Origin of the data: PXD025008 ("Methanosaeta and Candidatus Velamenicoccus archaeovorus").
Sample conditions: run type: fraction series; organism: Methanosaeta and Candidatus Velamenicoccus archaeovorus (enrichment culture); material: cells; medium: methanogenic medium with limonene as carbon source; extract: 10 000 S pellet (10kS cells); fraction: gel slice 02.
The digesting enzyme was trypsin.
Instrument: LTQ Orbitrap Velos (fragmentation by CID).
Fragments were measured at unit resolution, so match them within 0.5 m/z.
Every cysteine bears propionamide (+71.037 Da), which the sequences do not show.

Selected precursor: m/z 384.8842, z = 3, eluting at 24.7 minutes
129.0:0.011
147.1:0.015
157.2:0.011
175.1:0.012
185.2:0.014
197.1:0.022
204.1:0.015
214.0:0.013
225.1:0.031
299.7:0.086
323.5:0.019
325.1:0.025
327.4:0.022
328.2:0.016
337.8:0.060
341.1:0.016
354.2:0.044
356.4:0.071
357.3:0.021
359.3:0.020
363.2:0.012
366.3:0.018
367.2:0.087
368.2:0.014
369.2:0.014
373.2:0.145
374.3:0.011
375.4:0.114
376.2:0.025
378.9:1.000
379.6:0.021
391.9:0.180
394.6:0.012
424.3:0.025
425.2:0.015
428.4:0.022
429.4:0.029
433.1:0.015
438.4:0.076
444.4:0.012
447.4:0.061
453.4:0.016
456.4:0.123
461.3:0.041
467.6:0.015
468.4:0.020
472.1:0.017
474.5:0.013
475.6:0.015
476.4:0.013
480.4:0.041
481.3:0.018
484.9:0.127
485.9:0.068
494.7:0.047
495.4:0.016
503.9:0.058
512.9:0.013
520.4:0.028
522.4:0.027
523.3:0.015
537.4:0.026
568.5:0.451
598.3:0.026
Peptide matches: {"QLEALHNSLK": "very high"}
PTMs: none; Formula: C50H85N15O16; Calculated monoisotopic mass: 1151.6299 Da; Precursor mass error: +0.8 ppm; Bond coverage: 5 of 9
Fragment assignments:
- 461.3: y4
- 598.3: y5
- 299.7: y5++
- 356.4: y6++
- 391.9: y7++
- 456.4: y8++
- 225.1: b2-NH3
- 354.2: b3-NH3
- 424.3: b4-H2O
- 378.9: precursor-H2O+++